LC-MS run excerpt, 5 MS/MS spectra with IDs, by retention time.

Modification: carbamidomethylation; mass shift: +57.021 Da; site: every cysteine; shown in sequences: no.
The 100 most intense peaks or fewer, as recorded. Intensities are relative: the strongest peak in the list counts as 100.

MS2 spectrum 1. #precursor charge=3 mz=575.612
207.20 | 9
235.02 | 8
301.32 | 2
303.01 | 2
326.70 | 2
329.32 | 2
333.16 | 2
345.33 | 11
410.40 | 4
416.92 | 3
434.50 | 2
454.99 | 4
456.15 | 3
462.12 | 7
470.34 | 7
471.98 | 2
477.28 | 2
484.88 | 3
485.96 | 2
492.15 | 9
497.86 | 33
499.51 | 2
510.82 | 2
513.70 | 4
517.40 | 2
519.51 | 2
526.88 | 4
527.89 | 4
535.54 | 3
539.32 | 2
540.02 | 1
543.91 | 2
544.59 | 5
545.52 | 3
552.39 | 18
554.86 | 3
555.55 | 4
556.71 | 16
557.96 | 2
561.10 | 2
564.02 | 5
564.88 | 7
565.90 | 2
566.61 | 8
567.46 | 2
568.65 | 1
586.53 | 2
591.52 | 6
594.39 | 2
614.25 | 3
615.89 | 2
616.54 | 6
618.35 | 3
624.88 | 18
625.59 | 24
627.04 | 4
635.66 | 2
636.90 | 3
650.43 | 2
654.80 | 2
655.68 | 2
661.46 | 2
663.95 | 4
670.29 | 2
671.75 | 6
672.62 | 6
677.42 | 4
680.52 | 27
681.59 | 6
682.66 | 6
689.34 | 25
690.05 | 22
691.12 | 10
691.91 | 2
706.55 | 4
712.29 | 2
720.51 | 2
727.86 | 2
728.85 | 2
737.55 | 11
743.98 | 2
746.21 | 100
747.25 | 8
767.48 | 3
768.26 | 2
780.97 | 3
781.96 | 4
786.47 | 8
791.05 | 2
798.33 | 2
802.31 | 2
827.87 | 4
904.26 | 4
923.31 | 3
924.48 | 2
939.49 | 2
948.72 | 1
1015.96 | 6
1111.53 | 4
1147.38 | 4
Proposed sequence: AYIEHGMHNQAQPTK, confident
Backbone bonds with an ion: 8 of 14
Organism: Anaerotignum neopropionicum
Peak labels:
a2	207.20
y3	345.33
b8 2+	470.34
y13 3+	497.86
y14 3+	552.39
y10 2+	556.71
b5	614.25
y11 2+	624.88
y12-H2O 2+	680.52
y12 2+	689.34
y13 2+	746.21
y7	786.47
b7	802.31
b8	939.49
y10	1111.53

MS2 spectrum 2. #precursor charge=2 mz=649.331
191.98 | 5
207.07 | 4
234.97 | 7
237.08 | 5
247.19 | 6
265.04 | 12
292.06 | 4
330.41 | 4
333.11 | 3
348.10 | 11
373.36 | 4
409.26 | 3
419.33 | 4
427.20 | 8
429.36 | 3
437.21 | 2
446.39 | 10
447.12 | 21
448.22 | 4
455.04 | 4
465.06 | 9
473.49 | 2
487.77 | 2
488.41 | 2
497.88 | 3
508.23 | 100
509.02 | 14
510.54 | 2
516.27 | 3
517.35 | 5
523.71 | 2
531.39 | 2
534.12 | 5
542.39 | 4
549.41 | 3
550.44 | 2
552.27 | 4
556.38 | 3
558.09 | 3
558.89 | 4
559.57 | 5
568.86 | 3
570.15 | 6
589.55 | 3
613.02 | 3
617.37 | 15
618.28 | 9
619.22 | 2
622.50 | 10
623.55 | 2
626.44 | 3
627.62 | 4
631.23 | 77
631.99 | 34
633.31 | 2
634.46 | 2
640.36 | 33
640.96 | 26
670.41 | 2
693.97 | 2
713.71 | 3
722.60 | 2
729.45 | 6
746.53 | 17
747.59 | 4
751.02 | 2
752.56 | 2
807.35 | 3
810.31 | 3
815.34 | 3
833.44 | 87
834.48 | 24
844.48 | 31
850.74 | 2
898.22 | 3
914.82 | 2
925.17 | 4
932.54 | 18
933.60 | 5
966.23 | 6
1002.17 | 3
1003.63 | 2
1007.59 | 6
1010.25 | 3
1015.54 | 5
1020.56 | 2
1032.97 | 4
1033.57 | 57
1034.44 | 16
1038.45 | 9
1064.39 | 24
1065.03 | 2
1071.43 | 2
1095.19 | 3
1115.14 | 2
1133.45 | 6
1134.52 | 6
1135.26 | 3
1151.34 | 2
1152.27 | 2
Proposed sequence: YTTVSEEDILK, confident
Backbone bonds with an ion: 8 of 10
Organism: Anaerotignum neopropionicum
Peak labels:
a2	237.08
b2-H2O	247.19
b2	265.04
b3-H2O	348.10
y3	373.36
a4	437.21
b4-H2O	447.12
b4-H2O iso1	448.22
b4	465.06
y4	488.41
b5	552.27
y5	617.37
prec-H2O 2+	640.36
y6	746.53
y6 iso1	747.59
b7	810.31
y7	833.44
y7 iso1	834.48
y8	932.54
y8 iso1	933.60
y9-H2O	1015.54
b9-H2O	1020.56
y9	1033.57
y9 iso1	1034.44
b9	1038.45

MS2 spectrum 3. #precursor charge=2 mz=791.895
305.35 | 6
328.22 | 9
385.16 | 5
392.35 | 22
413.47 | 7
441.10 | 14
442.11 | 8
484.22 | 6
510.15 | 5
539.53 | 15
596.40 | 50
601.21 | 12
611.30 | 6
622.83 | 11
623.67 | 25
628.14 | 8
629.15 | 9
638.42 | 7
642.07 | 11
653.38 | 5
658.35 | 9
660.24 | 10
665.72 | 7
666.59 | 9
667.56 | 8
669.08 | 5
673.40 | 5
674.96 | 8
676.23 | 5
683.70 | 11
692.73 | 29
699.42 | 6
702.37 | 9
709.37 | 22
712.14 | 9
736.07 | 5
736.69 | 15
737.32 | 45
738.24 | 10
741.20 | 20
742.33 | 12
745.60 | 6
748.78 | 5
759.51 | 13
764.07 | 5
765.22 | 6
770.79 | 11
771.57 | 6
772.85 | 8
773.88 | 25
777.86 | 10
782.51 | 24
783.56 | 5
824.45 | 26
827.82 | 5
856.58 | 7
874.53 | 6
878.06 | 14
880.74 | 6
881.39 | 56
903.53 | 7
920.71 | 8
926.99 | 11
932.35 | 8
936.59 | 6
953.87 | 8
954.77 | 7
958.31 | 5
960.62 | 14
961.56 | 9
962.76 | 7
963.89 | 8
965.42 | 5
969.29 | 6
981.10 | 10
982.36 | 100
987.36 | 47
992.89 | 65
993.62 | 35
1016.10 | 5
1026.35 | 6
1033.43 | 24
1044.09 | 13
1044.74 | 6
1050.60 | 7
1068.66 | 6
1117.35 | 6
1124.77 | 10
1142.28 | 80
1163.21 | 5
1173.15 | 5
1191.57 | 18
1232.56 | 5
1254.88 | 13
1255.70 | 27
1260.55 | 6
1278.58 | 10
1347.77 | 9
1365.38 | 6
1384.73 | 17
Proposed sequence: VVELCTGDLGFSSAK, confident
Backbone bonds with an ion: 11 of 14
Organism: Acetobacterium wieringae
Peak labels:
y3	305.35
b3	328.22
y4	392.35
b4 or y9 2+	441.10
y5	539.53
y6	596.40
b5	601.21
y13 2+	692.73
b6	702.37
y7	709.37
b7	759.51
y8	824.45
b8	874.53
y9	881.39
y10-NH3	965.42
y10	982.36
b9	987.36
b10-H2O	1026.35
y11	1142.28
b11	1191.57
y12	1255.70
b12-H2O	1260.55
b12	1278.58
b13-H2O	1347.77
y13	1384.73

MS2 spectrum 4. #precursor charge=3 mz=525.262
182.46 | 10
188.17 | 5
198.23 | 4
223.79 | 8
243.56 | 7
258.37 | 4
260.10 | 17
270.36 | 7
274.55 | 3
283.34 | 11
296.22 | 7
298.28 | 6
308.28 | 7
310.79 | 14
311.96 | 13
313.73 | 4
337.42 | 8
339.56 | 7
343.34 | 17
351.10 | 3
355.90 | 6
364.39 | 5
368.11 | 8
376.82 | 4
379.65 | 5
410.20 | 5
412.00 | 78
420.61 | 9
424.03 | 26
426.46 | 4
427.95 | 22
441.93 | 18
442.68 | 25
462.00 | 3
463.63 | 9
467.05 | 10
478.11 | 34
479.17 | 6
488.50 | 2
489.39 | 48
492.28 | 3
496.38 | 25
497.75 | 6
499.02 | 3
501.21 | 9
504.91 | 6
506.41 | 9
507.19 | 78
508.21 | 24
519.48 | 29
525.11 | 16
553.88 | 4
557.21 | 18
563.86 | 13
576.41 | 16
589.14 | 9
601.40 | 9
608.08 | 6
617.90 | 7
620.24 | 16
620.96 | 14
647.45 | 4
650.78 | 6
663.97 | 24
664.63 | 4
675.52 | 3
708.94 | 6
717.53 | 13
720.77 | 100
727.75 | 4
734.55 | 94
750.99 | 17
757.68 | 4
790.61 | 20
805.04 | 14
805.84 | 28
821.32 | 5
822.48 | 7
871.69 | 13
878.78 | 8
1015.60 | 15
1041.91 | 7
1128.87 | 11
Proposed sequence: HLLDFTINPDTCK, fairly confident
Backbone bonds with an ion: 4 of 12
Peak labels:
y5 2+	310.79
b5 2+	313.73
y6 2+	368.11
b7-H2O 2+	412.00
b7 2+	420.61
y7 2+	424.03
b8 2+	478.11
prec-H2O 3+	519.48
y5	620.24
y6	734.55
b7-H2O	822.48

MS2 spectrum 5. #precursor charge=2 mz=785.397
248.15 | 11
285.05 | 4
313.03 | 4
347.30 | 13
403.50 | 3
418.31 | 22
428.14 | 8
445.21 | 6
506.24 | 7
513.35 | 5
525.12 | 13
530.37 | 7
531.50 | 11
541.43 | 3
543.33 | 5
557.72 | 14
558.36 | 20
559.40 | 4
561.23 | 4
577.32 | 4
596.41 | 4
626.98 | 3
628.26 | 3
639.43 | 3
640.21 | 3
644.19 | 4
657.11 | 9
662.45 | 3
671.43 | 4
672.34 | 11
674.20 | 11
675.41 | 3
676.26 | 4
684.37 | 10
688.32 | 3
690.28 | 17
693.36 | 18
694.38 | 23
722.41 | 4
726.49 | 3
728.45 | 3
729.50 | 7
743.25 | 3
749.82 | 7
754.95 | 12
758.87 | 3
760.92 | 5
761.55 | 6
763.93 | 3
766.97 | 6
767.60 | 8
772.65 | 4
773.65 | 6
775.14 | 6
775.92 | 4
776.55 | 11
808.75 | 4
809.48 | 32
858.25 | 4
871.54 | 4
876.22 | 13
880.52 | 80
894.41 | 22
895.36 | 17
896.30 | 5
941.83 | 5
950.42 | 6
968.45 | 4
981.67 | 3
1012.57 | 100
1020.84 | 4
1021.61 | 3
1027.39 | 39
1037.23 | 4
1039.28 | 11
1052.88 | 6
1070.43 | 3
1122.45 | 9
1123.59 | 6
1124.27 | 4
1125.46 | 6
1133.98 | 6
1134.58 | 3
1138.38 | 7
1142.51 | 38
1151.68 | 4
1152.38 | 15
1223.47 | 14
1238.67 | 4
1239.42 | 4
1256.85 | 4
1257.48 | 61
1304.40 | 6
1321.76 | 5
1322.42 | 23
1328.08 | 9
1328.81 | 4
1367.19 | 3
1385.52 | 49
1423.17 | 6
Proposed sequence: ALGADDFADYLAVTK, confident
Backbone bonds with an ion: 11 of 14
Organism: Anaerotignum neopropionicum
Peak labels:
y2	248.15
a4	285.05
b4	313.03
y3	347.30
y4	418.31
b5	428.14
y5-H2O	513.35
b6-H2O	525.12
y5	531.50
b6	543.33
b7-H2O	672.34
y6-H2O	676.26
y13-H2O 2+	684.37
b7	690.28
y13 2+	693.36
y6	694.38
b8-H2O	743.25
prec-H2O 2+	776.55
y7	809.48
b9-H2O	858.25
b9	876.22
y8	880.52
y9	1027.39
b10	1039.28
y10-NH3	1125.46
b11-H2O	1134.58
y10	1142.51
b11	1152.38
b12	1223.47
y11	1257.48
b13	1322.42
y13	1385.52

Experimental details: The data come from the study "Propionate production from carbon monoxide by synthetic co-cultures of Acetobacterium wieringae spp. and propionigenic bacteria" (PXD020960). Species in the dataset: Acetobacterium wieringae and Anaerotignum neopropionicum DSM 3847. The sample: strain: Acetobacterium wieringae strain JM + Anaerotignum neopropionicum DSM 3847; material: cell pellet; treatment: carbon monoxide with 20 mM acetate; medium: basal medium with 1 mM formate, 0.1 g/L yeast extract, 20 mM acetate, CO/N2/CO2 (50:30:20) headspace; time: day 15; extract: SDS lysate, in-gel trypsin digest; fraction: gel slice 2. Proteins were subjected to digestion with trypsin. The measurements used LTQ Orbitrap as the mass spectrometer and CID for fragmentation. MS2 resolution: low (0.5 m/z tolerance).